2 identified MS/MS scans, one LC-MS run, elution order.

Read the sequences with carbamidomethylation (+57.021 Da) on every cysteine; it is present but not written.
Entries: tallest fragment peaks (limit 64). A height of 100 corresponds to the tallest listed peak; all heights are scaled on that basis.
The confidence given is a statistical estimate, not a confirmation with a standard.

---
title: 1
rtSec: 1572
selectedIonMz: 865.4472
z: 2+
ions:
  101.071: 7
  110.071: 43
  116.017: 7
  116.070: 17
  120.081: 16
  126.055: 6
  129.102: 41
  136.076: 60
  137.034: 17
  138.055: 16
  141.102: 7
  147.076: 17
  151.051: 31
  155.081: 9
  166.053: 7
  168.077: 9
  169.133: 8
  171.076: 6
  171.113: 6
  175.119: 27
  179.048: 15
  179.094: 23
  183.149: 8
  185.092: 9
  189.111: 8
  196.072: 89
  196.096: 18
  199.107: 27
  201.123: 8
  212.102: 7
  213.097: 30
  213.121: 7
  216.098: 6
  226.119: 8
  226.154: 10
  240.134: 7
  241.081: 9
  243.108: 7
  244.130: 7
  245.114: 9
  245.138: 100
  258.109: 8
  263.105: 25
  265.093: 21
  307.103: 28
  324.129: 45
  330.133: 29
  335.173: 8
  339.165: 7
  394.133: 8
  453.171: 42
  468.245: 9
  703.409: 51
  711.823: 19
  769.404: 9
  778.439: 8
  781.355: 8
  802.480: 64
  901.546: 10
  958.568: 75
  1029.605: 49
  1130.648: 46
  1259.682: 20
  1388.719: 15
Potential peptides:
- (+42.01)-NGQEETAGVVSTNLIR (prob. 90%)
Chemical formula: C71H120N22O28
Theoretical neutral mass: 1728.8642 Da
Error: +9.0 ppm
Assignments: 101.071 = immonium Q, 175.119 = y1, 196.072 = b2-H2O, 324.129 = b3-H2O, 453.171 = b4-H2O, 703.409 = y6, 802.480 = y7, 901.546 = y8, 958.568 = y9, 1029.605 = y10, 1130.648 = y11

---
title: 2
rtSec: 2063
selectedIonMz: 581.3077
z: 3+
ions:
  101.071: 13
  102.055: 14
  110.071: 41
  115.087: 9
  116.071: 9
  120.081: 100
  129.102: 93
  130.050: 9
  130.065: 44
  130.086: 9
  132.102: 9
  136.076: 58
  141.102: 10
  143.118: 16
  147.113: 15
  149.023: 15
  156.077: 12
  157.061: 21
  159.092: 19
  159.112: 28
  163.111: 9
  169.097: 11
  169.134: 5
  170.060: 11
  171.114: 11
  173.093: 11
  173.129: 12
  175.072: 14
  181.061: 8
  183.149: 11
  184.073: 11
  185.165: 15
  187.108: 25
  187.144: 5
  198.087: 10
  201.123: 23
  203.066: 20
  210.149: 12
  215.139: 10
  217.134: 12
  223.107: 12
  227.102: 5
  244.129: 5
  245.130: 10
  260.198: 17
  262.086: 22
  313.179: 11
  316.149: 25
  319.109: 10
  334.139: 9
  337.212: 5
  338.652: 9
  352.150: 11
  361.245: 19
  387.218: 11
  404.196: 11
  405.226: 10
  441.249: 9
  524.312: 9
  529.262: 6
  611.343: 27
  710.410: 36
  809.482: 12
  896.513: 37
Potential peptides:
- SDLVNM(+15.99)GISVVSYTLK (prob. 99%)
Chemical formula: C76H128N18O26S
Theoretical neutral mass: 1740.8968 Da
Error: +2.6 ppm
Assignments: 129.102 = y1-H2O, 130.086 = y1-NH3, 136.076 = immonium Y, 147.113 = y1, 175.072 = a2, 203.066 = b2, 260.198 = y2, 316.149 = b3, 319.109 = int(NM(+15.99)G), 334.139 = int(SYT-H2O), 352.150 = int(SYT), 361.245 = y3, 524.312 = y4, 529.262 = b5, 611.343 = y5, 710.410 = y6, 809.482 = y7, 896.513 = y8

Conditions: Derived from Homo sapiens. Conditions of this sample: strain: EBV-transformed B-lymphoblastoid cell line; material: cells; medium: RPMI with 10% fetal calf serum; extract: HLA-DQ bound peptides, anti-DQ affinity purification and acid elution; method: nano-LC C18, Q Exactive data-dependent acquisition, positive mode. Fragmented using HCD.